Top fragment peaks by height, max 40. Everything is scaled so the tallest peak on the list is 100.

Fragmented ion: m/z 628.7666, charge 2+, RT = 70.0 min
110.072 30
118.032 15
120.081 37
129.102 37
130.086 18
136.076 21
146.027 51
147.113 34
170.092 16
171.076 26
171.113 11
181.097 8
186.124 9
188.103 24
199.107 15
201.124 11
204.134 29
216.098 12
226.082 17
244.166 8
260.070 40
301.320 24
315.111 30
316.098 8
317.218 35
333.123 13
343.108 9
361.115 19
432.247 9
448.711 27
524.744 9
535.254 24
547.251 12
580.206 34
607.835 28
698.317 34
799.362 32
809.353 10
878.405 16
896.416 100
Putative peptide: (ac)-CNTPTYCDLGK (confident)
PTMs: acetylation on the N-terminus; Calculated mass: 1255.5213 Da; Mass error: -2.1 ppm; Bonds covered: 10 of 10; Protein: Non-selective voltage-gated ion channel VDAC3 (Vdac3, Q60931); Residues whose order the peaks leave open: none
Fragment ions:
mz,ion
147.11,y1
204.13,y2
317.22,y3
432.25,y4
535.25,y5
698.32,y6
799.36,y7
896.42,y8
448.71,y8 2+
146.03,b1
260.07,b2
361.12,b3
129.10,y1-H2O
130.09,y1-NH3
186.12,y2-H2O
878.41,y8-H2O
547.25,y10-H2O 2+
343.11,b3-H2O
118.03,a1
333.12,a3
171.11,int(LG)
181.10,int(TP-H2O)
188.10,int(NT-CO)
199.11,int(TP)
216.10,int(NT)
580.21,int(PTYCD)
136.08,imm Y

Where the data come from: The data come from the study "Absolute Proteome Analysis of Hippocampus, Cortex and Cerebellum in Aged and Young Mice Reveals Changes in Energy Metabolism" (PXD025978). Sampled organism(s): Mus musculus. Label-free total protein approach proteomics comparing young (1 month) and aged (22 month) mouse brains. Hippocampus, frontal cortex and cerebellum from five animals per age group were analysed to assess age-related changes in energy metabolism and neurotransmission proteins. Sample conditions: strain: C57BL/10J; extract: SDS lysate, MED FASP LysC and trypsin digest. Enzyme: trypsin. Precursors were fragmented using HCD; instrument: Q Exactive HF.